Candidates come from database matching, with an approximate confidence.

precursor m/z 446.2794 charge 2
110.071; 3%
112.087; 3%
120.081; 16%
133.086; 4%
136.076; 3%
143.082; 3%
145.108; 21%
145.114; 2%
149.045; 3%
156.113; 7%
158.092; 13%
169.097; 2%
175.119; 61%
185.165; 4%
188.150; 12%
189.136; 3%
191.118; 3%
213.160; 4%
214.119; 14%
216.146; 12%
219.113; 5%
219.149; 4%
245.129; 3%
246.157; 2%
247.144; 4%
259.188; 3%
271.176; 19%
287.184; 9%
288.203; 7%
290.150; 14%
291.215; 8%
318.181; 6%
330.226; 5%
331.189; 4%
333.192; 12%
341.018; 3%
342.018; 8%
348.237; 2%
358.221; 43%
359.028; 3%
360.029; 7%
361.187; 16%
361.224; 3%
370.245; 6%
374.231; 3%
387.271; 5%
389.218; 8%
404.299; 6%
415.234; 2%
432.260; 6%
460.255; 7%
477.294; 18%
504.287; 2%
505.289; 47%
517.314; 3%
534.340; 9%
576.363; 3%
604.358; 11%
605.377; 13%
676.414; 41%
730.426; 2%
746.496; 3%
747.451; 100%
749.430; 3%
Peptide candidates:
#1 (+144.10)-AAAFVLR	0.99
Molecular formula: C39[13C]3H70N11[15N]O9
Monoisotopic mass: 890.5460 Da
Precursor error: -1.9 ppm
Share of listed intensity explained: 64%
Cleavages seen: 6 of 6
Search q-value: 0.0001
Source protein: Sperm-associated antigen 6 (Spag6, Q9JLI7)
Residues: 102-108
Neutral mass: 890.544 Da
What each peak is: y1 (175.119) | y2 (288.203) | y3 (387.271) | y4 (534.340) | y5 (605.377) | y6 (676.414) | b1 (216.146) | b2 (287.184) | b3 (358.221) | b4 (505.289) | b5 (604.358) | y1-NH3 (158.092) | y2-NH3 (271.176) | y3-NH3 (370.245) | y4-NH3 (517.314) | a1 (188.150) | a2 (259.188) | a3 (330.226) | a4 (477.294) | a5 (576.363) | internal AA (143.082) | internal VL-CO (185.165) | internal AF-CO (191.118) | internal VL (213.160) | internal AF (219.113) | internal FV-CO (219.149) | internal FV (247.144) | internal AAF (290.150) | internal AFV (318.181) | internal AAFV (389.218) | immonium R-NH3 (112.087) | immonium F (120.081) | intact tag (145.108)

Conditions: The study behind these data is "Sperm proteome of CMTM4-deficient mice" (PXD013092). Taxonomy: Mus musculus. Digestion was done with trypsin. The peptides were measured on Q Exactive.